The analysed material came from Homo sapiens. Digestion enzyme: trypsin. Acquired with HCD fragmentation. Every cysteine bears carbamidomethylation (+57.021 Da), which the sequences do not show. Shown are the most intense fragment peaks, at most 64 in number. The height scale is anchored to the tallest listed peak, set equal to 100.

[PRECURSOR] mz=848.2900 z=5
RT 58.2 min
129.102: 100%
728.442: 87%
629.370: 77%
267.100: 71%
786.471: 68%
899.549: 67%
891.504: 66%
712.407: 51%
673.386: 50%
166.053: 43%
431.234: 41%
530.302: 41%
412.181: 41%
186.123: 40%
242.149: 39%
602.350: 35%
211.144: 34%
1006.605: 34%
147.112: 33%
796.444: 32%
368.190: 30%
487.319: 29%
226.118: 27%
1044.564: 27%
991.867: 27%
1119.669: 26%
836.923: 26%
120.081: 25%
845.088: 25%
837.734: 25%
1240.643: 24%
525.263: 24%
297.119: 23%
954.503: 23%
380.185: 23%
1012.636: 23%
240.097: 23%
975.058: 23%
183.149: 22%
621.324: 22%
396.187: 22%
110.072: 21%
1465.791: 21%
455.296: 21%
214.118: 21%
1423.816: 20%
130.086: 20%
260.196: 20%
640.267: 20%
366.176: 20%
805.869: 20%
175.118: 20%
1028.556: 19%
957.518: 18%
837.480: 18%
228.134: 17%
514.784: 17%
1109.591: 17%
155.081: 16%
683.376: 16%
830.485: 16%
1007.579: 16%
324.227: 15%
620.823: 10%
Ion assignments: 175.118 y1, 431.234 y4, 530.302 y5, 629.370 y6, 728.442 y7, 891.504 y8, 1028.556 y9, 514.784 y9(2+), 1240.643 y11, 620.823 y11(2+), 836.923 y15(2+), 957.518 y17(2+), 214.118 b2, 455.296 b4, 186.123 a2, 228.134 int(VGA), 110.072 imm. H, 120.081 imm. F, 621.324 y11(2+) M+1
Possible sequences:
- NVKLTVSNVLKEIKILNIFGVIKGFVEPDHYVVVGAQR selected as M+1 | 85%
Modifications: none; Calculated monoisotopic mass: 4235.4198 Da; Cleavages seen: 12 of 37